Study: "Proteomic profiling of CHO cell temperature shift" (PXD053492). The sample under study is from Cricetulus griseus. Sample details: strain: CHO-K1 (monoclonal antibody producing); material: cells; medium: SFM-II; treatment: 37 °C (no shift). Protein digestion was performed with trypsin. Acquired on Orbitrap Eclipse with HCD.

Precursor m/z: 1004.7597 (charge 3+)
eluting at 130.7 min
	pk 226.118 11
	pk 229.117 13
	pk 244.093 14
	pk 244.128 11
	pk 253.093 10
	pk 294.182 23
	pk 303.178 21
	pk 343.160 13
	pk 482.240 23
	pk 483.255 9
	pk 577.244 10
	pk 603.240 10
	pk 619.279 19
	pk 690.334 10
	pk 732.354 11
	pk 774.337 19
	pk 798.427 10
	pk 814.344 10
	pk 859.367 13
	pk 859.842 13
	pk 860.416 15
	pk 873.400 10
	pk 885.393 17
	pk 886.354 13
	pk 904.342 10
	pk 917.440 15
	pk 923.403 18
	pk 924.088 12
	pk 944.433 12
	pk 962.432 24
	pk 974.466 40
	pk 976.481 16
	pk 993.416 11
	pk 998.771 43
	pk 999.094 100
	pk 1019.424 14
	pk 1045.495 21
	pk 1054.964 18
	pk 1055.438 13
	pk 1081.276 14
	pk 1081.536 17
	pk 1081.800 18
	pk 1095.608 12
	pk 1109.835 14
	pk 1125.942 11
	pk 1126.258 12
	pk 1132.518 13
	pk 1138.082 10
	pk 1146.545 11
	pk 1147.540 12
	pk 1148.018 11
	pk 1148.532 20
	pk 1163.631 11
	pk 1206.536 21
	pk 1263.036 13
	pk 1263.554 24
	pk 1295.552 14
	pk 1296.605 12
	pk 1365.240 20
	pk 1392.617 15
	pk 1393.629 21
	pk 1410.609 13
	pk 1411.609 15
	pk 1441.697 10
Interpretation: EDDKDDSVWFLDHDYLENMYGMFK
Match probability: 90%
Molecular formula: C135H186N30O45S2
Precursor mass error: -1.9 ppm
Share of listed intensity explained: 37%
Bonds covered: 11 of 23
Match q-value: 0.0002
Measured neutral mass: 3011.257 Da
Specificity: one end was not made by the enzyme
Order not fixed by the main ion series: E1-D2, D3-K4, S7-V8, W9-D12, E17-Y20, G21-M22, F23-K24
Fragment assignments: 294.182 y2 | 482.240 y4 | 774.337 y12++ | 859.367 b14++ | 886.354 b8-H2O | 904.342 b8 | 923.403 y22+++ | 998.771 p-H2O+++ | 999.094 p-NH3+++ | 1019.424 y8 | 1054.964 y16++ | 1132.518 y9 | 1148.018 y18++ | 1263.036 y20++ | 1392.617 y11-H2O | 1393.629 y11-H2O M+1 | 1410.609 y11 | 1411.609 y11 M+1